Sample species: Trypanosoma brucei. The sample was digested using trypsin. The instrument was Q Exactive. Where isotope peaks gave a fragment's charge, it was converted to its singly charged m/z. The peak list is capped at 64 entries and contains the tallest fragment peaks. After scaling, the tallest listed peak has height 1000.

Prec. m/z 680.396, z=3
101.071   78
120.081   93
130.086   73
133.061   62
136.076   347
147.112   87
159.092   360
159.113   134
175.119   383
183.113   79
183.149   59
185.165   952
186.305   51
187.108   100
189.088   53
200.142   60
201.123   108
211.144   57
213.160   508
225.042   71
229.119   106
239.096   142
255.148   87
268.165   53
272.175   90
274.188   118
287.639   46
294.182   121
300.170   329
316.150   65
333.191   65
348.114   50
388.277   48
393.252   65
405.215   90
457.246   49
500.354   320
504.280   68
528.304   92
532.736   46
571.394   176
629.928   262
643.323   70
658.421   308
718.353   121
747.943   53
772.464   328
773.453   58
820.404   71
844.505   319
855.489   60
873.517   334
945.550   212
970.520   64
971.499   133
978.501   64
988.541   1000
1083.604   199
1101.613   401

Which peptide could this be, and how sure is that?
LVSVEPLTVLDTNSALLVR
Certainty: confident, 99%
Alternatives: none found

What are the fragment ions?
{"159.113": "VS-CO internal", "175.119": "y1", "183.113": "TV-H2O internal", "183.149": "PL-CO internal", "185.165": "a2", "187.108": "VS internal", "201.123": "TV internal", "211.144": "PL internal", "213.160": "b2", "229.119": "VE internal", "274.188": "y2", "316.150": "SVE internal", "500.354": "y4", "528.304": "b5", "571.394": "y5", "658.421": "y6", "772.464": "y7", "873.517": "y8", "988.541": "y9", "1083.604": "y10-H2O"}

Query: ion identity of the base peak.
m/z 988.541 is identified as y9, representing the last 9 residues (DTNSALLVR), charge 1+.

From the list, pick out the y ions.
y1, y2, y4, y5, y6, y7, y8 and y9.